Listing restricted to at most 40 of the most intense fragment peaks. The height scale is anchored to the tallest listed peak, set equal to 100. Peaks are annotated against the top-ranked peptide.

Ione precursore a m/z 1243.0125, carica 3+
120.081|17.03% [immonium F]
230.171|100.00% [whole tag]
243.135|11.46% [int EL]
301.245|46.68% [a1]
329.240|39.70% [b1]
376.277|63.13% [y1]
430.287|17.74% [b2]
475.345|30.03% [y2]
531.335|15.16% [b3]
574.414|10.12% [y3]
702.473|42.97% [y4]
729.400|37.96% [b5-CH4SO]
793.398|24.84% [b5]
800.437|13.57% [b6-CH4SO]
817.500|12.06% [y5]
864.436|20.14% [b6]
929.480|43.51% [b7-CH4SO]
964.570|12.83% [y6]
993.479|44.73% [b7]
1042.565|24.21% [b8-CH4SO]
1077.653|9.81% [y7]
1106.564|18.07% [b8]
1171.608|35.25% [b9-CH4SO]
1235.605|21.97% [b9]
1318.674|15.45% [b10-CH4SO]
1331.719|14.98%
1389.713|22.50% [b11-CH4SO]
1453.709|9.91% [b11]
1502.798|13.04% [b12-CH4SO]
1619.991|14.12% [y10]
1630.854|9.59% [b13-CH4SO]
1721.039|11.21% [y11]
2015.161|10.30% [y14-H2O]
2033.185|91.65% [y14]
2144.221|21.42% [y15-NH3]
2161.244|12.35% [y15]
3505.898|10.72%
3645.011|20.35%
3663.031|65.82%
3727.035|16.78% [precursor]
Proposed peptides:
1. [TMT6plex]-VTTM[Oxidation]DAELEFAIQPNTTGK[TMT6plex]QLFDQVVK[TMT6plex]: 99%
Modifications: a TMT 6/10/11-plex tag on the N-terminus, oxidation on M4, a TMT 6/10/11-plex tag on K19 and a TMT 6/10/11-plex tag on K27; Formula: C158[13C]12H275N36[15N]3O51S; Monoisotopic mass: 3726.0158 Da; Share of listed intensity explained: 90%; Bonds covered: 20 of 26; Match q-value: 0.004; Order taken from the database: M4-D5, F10-A11, P14-T16, G18-Q20

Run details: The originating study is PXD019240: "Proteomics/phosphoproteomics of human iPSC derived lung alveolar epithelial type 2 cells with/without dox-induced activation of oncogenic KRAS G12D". Organism(s): Homo sapiens. Sample conditions: strain: iPSC line with NKX2-1 GFP and SFTPC tdTomato reporters; material: iPSC-derived alveolar epithelial type 2 cells; genotype: doxycycline-inducible KRAS G12D in AAVS1; extract: whole proteome; tmt mix: doxycycline vs vehicle. The proteins underwent trypsin digestion. Instrument: Q Exactive HF-X. Charge deconvolution was applied to those fragments whose charge was readable.